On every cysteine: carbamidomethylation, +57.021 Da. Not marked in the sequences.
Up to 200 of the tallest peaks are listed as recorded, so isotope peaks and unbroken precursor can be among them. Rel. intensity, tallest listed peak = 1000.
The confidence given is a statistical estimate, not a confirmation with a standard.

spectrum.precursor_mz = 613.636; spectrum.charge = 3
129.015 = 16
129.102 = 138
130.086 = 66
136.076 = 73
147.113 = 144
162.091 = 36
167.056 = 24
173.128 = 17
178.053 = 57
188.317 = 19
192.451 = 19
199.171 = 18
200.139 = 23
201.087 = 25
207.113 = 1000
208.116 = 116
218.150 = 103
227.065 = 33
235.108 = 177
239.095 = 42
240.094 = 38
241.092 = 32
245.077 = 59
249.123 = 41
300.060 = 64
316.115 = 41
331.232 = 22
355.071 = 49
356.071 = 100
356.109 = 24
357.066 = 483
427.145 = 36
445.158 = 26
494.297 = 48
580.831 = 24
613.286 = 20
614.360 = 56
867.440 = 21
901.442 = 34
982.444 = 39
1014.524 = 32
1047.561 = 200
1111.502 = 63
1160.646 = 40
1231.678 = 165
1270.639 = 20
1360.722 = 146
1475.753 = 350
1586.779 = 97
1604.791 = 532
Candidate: SFEDEAIANRPDYLAK (99%)
Formula: C81H123N21O28; Calculated monoisotopic mass: 1837.8846 Da; Matched intensity: 72%; Backbone bonds with an ion: 10 of 15; Measured neutral mass: 1837.886 Da
What each peak is: y1-18 (129.102) | y1-17 (130.086) | immonium Y (136.076) | y1 (147.113) | y2-18 (200.139) | internal EA (201.087) | a2 (207.113) | a2 13C (208.116) | y2 (218.150) | internal ED-18 (227.065) | b2 (235.108) | internal ED (245.077) | internal DEA (316.115) | y3 (331.232) | internal EDEA (445.158) | y4 (494.297) | y10^2+ (580.831) | y9 (1047.561) | y10 (1160.646) | y11 (1231.678) | y12 (1360.722) | y13 (1475.753) | y14-18 (1586.779) | y14 (1604.791)

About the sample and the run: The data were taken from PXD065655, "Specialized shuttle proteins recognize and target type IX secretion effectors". This one is from Flavobacterium johnsoniae. The proteins underwent trypsin digestion. The measurements were made on Q Exactive Plus. Charge deconvolution was applied to those fragments whose charge was readable.